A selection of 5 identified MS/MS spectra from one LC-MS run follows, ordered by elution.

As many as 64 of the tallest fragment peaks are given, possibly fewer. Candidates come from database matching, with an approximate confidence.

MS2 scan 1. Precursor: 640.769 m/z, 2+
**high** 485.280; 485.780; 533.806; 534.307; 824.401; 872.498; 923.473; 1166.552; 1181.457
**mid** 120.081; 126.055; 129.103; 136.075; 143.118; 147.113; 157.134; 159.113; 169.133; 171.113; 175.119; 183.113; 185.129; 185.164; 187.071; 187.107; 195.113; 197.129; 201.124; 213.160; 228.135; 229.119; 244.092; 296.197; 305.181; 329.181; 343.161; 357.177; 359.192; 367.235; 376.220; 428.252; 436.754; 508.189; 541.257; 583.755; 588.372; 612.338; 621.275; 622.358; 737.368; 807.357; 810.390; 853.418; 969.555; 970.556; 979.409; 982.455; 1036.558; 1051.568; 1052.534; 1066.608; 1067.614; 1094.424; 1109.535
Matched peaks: 1181.457 (y10), 359.192 (y3), 508.189 (y4), 159.113 (a2), 147.113 (y1), 1094.424 (y9), 187.107 (b2), 129.103 (y1-H2O), 621.275 (y5), 807.357 (y6), 979.409 (y8)
Matches:
1. VSDGDWIC[Methylthio]PDK (probable, 90%)
Chemical formula: C54H81N13O19S2
Protein match: Zinc finger Ran-binding domain-containing protein 2 (Zranb2, O35986)
Organism: Rattus norvegicus
Measured neutral mass: 1279.523 Da
Order taken from the database: G4-D5, P9-D10

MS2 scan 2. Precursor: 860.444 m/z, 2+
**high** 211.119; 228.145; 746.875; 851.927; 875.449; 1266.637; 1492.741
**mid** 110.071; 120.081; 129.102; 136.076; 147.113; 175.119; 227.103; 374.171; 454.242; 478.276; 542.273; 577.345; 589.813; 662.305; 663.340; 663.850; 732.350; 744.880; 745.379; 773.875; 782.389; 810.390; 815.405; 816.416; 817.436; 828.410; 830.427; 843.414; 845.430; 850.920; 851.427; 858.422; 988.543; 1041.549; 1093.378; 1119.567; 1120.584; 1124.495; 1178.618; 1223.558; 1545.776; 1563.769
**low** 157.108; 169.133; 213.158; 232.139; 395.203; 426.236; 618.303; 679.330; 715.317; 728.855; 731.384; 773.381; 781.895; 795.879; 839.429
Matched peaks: 1492.741 (y12), 211.119 (b2-NH3), 851.927 (parent-NH3(2+)), 228.145 (b2), 875.449 (y7), 746.875 (y12(2+)), 1266.637 (y10), 175.119 (y1), 589.813 (b10(2+)), 454.242 (b4), 110.071 (imm H), 851.427 (parent-H2O(2+)), 1041.549 (b9), 845.430 (b7), 663.340 (b11(2+)), 988.543 (y8), 1119.567 (y9), 1545.776 (b13), 1178.618 (b10), 136.076 (imm Y), 745.379 (b12(2+) M+1), 816.416 (y13-NH3(2+)), 744.880 (b12(2+)), 227.103 (PE internal), 732.350 (b6), 542.273 (y4), 828.410 (b7-NH3), 120.081 (imm F), 858.422 (y7-NH3), 662.305 (y5-NH3), 374.171 (PEF internal), 817.436 (a7), 773.381 (b13(2+)), 157.108 (y1-H2O), 679.330 (y5), 395.203 (y3), 232.139 (y2), 715.317 (b6-NH3)
Matches:
1. ARPEFMLPVHFYGR (secure, 99%)
Chemical formula: C81H118N22O18S
Protein match: Glycogen phosphorylase, liver form (Pygl, P09811)
Organism: Rattus norvegicus
Measured neutral mass: 1718.873 Da
Order taken from the database: A1-R2, P3-E4, P8-V9

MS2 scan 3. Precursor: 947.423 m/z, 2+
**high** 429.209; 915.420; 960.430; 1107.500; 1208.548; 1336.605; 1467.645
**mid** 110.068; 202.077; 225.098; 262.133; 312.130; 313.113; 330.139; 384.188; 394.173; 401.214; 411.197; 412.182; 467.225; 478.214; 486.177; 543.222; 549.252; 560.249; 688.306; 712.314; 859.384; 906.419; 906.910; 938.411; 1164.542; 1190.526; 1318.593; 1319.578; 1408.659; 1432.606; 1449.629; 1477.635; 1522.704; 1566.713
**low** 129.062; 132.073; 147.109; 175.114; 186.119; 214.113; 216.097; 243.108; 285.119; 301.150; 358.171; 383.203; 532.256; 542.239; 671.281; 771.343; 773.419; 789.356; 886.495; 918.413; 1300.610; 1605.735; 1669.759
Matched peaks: 915.420 (parent-CH4SO(2+)), 1408.659 (y12), 110.068 (imm H), 938.411 (parent-H2O(2+)), 225.098 (b2), 1522.704 (y13), 1164.542 (y10), 486.177 (b4), 773.419 (y7), 1605.735 (y14-CH4SO), 886.495 (y8), 1669.759 (y14)
Matches:
1. HSM[Oxidation]NPFC[Methylthio]EIAVEEAVR (probable, 90%)
Chemical formula: C79H124N22O26S3
Protein match: Electron transfer flavoprotein subunit beta (Etfb, Q68FU3)
Organism: Rattus norvegicus
Measured neutral mass: 1892.831 Da
Order taken from the database: H1-S2, P5-F6, C7-E8, A10-R16

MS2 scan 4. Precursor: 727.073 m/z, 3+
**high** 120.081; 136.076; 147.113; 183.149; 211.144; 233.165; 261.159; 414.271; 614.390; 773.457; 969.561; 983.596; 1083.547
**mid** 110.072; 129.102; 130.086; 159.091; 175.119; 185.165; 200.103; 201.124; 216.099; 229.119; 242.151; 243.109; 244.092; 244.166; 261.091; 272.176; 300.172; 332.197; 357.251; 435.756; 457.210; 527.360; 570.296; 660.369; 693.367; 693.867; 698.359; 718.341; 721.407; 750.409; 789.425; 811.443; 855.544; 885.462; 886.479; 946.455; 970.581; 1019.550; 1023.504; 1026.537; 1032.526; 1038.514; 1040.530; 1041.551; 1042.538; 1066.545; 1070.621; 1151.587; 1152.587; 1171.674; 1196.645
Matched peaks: 773.457 (b8), 983.596 (b10), 136.076 (imm Y), 147.113 (y1), 1083.547 (y9), 211.144 (b2), 183.149 (a2), 129.102 (y1-H2O), 811.443 (y6), 698.359 (y5), 130.086 (y1-NH3), 660.369 (b7), 457.210 (y3), 721.407 (parent-NH3(3+)), 1196.645 (y10), 1026.537 (y8), 570.296 (y4), 1019.550 (y9-CH4SO)
Matches:
1. LPPGPTPLPIIGNTLQIYM[Oxidation]K (probable, 90%)
Chemical formula: C102H167N23O27S
Protein match: Cytochrome P450 2C11 (Cyp2c11, P08683)
Organism: Rattus norvegicus
Measured neutral mass: 2178.197 Da
Order taken from the database: L1-P2, P3-P7, P9-I10, N13-T14, Y18-M19

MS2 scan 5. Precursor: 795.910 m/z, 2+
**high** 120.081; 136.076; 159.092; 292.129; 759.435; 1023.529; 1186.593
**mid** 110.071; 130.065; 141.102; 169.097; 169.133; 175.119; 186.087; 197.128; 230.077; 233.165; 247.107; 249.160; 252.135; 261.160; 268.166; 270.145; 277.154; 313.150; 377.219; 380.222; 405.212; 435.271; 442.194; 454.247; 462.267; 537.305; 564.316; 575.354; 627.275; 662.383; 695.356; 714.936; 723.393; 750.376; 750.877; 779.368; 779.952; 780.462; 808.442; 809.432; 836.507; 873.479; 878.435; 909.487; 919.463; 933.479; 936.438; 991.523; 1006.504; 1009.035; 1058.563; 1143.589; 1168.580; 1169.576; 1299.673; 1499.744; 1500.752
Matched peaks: 136.076 (imm Y), 1186.593 (y9), 292.129 (b3), 1023.529 (y8), 120.081 (imm F), 878.435 (b8-H2O), 909.487 (y7), 175.119 (y1), 233.165 (FI-CO internal), 695.356 (y5), 1299.673 (y10), 808.442 (y6), 1169.576 (y9-NH3), 249.160 (YI-CO internal), 261.160 (FI internal), 377.219 (a4), 405.212 (b4), 1006.504 (y8-NH3), 564.316 (y4), 277.154 (YI internal), 1168.580 (y9-H2O), 435.271 (y3)
Matches:
1. GAYIYNTLMEFIR (secure, 99%)
Chemical formula: C74H111N17O20S
Measured neutral mass: 1589.805 Da
Order taken from the database: G1-Y3, F11-I12

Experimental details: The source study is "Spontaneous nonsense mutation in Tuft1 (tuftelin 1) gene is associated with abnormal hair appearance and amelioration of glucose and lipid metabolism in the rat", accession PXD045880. Biological source: Rattus norvegicus. Liver powder solubilised in 1% SDS, reduced with TCEP, alkylated with MMTS, SP4 cleanup, Lys-C/trypsin digestion, C18 desalting; 50 cm C18 nanoLC, 120 min gradient, Orbitrap Exploris 480 DDA with FAIMS (-40/-60 V). Conditions of this sample: strain: BXH6 recombinant inbred; material: liver; genotype: wild type. Proteolytic enzyme: trypsin. Which instrument and fragmentation? Orbitrap Exploris 480 and HCD.